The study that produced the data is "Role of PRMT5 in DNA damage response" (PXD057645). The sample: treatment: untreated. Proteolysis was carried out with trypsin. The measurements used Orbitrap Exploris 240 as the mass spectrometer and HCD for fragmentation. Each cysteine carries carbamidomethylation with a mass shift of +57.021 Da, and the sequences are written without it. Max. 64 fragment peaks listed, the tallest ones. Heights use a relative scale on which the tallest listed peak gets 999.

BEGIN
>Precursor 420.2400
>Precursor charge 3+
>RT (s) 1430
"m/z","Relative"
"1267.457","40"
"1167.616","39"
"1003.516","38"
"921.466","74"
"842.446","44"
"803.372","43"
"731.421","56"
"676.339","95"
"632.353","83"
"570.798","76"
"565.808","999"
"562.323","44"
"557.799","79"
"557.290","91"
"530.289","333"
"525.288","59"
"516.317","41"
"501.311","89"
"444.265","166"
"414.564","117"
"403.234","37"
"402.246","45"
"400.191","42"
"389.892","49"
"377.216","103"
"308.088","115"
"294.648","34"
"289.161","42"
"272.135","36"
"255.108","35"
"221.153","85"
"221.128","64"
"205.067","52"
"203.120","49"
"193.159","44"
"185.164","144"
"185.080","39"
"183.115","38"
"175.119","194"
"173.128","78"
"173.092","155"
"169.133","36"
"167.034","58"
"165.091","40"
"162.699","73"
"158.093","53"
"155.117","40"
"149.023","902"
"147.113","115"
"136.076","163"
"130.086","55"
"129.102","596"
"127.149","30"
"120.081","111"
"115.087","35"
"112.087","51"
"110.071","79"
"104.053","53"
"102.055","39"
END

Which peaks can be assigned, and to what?
175.12 = y1 +R; 289.16 = y2 +N; 402.25 = y3 +L; 501.31 = y4 +V; 632.35 = y5 +M; 731.42 = y6 +V; 444.27 = y7^2 +R; 530.29 = y9^2 +GD; 565.81 = y10^2 +A; 158.09 = y1-NH3; 272.14 = y2-NH3; 557.29 = y10-NH3^2; 183.12 = b2-NH3; 120.08 = b3-H2O^2; 414.56 = p-NH3^3; 400.19 = int AGDR; 104.05 = Imm-M; 112.09 = Imm-R-NH3

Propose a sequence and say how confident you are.
KAGDRVMVLNR (confidence 99%)

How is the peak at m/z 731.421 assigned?
Assignment for m/z 731.421: y6, i.e. the last 6 residues (VMVLNR), charge 1+.

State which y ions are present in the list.
y1, y2, y3, y4, y5, y6, y7, y9 and y10.

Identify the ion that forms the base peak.
The ion at m/z 565.808 is y10^2, corresponding to the last 10 residues (AGDRVMVLNR), charge 2+.

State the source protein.
Synaptic vesicle membrane protein VAT-1 homolog (VAT1, Q99536), residues 129 to 139.